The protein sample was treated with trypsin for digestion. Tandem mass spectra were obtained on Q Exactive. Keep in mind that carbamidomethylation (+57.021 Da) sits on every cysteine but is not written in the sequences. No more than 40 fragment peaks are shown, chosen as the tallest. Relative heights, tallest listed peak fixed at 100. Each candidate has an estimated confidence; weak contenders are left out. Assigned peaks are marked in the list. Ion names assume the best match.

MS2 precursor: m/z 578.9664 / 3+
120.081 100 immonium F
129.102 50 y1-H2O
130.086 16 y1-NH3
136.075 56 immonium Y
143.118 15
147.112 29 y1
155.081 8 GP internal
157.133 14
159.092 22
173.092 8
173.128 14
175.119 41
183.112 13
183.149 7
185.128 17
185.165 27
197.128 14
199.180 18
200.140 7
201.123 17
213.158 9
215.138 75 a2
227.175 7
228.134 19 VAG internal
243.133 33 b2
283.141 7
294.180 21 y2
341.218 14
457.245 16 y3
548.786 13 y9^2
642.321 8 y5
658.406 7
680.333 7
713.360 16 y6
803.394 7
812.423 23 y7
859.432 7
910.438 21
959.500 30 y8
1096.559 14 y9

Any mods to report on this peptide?
Modifications to report: none.

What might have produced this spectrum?
LEEGPLHFVAGQYFK, very high, 99%

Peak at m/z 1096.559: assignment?
For m/z 1096.559, the assignment is y9: the last 9 residues (HFVAGQYFK), charge 1+.

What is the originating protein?
Uncharacterized protein (PANT1444_LOCUS16410, A0A7S0F556), residues 98 to 112.